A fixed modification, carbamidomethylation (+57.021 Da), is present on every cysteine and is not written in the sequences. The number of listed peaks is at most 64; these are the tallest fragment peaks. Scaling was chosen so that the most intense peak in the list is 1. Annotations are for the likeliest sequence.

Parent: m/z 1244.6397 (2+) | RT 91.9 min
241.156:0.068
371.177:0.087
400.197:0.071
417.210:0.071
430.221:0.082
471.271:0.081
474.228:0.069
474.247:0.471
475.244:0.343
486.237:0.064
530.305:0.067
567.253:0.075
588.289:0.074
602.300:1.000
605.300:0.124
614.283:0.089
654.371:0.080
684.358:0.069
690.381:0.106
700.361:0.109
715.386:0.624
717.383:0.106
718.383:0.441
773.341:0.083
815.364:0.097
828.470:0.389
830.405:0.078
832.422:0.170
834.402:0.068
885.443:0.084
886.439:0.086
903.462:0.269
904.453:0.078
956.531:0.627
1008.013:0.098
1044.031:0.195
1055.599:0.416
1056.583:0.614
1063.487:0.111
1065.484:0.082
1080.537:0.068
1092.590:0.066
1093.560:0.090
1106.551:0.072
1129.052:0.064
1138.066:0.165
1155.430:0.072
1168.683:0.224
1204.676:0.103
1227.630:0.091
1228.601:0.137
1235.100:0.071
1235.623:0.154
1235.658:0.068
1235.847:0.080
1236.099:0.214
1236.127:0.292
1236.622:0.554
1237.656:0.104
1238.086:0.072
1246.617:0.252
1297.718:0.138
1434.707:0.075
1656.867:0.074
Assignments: 602.30 (y5), 605.30 (b6), 700.36 (b7-H2O), 715.39 (y6), 718.38 (b7), 828.47 (y7), 832.42 (b8), 885.44 (b9-H2O), 886.44 (b9-NH3), 903.46 (b9), 956.53 (y8), 1008.01 (y17²⁺), 1055.60 (y9), 1063.49 (b10), 1129.05 (y20-NH3²⁺), 1168.68 (y10), 1235.62 (p-H2O²⁺), 1236.13 (p-NH3²⁺), 1236.62 (p-NH3²⁺ isotope), 1297.72 (y11), 1656.87 (y14)
Possible peptides:
* ITSTAMLNACQELVQLIQNQGR 99%
Elemental formula: C103H178N32O35S2
Monoisotopic mass: 2487.2574 Da
Precursor error: +3.0 ppm
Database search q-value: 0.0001
Observed mass: 2487.265 Da

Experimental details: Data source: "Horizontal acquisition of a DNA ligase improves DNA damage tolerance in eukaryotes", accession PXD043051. The analysed material came from Adineta vaga. Sample conditions: material: whole animal soluble protein extract. Enzyme used for proteolysis: trypsin. Data were collected on timsTOF Pro.